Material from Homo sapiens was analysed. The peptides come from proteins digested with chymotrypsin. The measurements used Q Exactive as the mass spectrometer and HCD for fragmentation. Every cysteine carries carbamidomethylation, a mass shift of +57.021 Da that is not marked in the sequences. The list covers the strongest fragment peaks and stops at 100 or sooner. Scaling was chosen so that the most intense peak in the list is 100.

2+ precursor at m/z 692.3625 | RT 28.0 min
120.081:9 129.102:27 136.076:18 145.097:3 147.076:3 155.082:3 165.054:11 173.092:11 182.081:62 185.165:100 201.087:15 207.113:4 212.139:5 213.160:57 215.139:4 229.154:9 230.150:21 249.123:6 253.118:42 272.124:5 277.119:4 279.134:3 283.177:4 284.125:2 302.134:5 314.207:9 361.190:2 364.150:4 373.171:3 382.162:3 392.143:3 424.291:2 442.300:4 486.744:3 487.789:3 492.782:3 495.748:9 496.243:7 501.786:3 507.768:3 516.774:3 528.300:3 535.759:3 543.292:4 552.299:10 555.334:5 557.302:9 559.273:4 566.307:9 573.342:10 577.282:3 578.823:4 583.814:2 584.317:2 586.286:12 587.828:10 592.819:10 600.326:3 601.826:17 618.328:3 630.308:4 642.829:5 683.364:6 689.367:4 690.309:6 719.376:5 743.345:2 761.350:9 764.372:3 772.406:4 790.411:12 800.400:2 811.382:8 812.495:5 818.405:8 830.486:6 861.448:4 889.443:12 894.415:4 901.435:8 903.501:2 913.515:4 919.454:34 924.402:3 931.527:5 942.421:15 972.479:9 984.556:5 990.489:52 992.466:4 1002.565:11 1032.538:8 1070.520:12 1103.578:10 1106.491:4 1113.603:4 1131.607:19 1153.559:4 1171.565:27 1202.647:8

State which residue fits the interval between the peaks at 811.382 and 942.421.
The gap is 131.039, which matches methionine (M), residue mass 131.040.

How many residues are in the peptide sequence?
12 residues long.

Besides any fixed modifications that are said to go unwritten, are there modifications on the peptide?
None.

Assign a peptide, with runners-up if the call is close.
VLTKMKETAEAY (prob. 0.99)

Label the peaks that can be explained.
- 136.076: imm(Y)
- 145.097: internal TA-CO
- 155.082: internal TA-H2O
- 173.092: internal TA
- 182.081: y1
- 185.165: a2
- 201.087: internal AE
- 212.139: internal TK-H2O
- 213.160: b2
- 215.139: internal LT
- 230.150: internal TK
- 253.118: y2
- 272.124: internal AEA
- 284.125: internal ETA-H2O
- 302.134: internal ETA
- 314.207: b3
- 361.190: internal TKM
- 364.150: y3-H2O
- 373.171: internal TAEA
- 382.162: y3
- 424.291: b4-H2O
- 442.300: b4
- 492.782: b9-H2O²⁺
- 501.786: b9²⁺
- 535.759: y9²⁺
- 555.334: b5-H2O
- 557.302: b10-H2O²⁺
- 566.307: b10²⁺
- 573.342: b5
- 577.282: y10-H2O²⁺
- 586.286: y10²⁺
- 592.819: b11-H2O²⁺
- 601.826: b11²⁺
- 642.829: y11²⁺
- 683.364: precursor-H2O²⁺
- 811.382: y7
- 830.486: b7
- 913.515: b8-H2O
- 931.527: b8
- 942.421: y8
- 984.556: b9-H2O
- 1002.565: b9
- 1070.520: y9
- 1113.603: b10-H2O
- 1131.607: b10
- 1153.559: y10-H2O
- 1171.565: y10
- 1202.647: b11

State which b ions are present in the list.
b2, b3, b4, b5, b7, b8, b9, b10 and b11.

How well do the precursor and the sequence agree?
The m/z calculates to 692.3631, so the error is -0.8 ppm.